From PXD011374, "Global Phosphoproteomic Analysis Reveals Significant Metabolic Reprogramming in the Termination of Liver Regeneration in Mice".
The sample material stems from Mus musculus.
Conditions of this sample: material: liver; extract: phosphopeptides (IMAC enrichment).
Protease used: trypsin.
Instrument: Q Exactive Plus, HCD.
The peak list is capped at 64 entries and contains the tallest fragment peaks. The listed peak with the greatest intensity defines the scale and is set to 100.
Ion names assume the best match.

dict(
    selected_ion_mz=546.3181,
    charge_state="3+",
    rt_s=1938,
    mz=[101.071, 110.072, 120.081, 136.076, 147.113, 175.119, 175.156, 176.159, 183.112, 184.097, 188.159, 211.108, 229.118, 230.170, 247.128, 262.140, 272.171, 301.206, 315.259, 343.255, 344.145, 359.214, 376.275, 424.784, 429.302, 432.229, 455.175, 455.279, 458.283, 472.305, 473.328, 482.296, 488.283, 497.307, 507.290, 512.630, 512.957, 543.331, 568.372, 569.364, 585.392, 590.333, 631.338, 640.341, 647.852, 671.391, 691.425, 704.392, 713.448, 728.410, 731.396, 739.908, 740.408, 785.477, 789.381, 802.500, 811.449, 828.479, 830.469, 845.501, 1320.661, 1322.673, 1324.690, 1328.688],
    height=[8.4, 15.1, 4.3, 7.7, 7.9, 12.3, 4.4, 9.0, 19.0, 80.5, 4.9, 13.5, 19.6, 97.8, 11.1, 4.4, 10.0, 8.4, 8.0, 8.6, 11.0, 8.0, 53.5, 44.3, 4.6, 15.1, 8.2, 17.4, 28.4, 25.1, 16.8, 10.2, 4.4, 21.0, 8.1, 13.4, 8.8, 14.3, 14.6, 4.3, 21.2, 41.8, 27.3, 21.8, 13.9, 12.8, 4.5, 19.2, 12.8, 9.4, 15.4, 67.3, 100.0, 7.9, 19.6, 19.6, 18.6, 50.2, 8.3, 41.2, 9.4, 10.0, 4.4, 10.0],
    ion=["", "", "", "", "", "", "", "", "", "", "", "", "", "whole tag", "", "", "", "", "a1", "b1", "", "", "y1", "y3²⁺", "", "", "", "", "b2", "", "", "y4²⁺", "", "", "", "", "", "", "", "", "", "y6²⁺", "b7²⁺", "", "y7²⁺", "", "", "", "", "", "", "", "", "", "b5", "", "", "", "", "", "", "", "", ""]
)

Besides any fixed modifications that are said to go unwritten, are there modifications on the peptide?
Yes. Present: a TMT 6/10/11-plex tag on the N-terminus, a TMT 6/10/11-plex tag on K6 and a TMT 6/10/11-plex tag on K8.

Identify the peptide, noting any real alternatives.
[+229.1629]-LDSEDK[+229.1629]DK[+229.1629]
Chance of being right: 0.98
Other possibilities: none close

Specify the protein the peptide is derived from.
Elongation factor 2 (Eef2, P58252), residues 323 to 330.

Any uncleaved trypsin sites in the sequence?
1 in total, after K6.

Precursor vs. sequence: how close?
The mass error is +2.2 ppm, as the calculated m/z is 546.3169.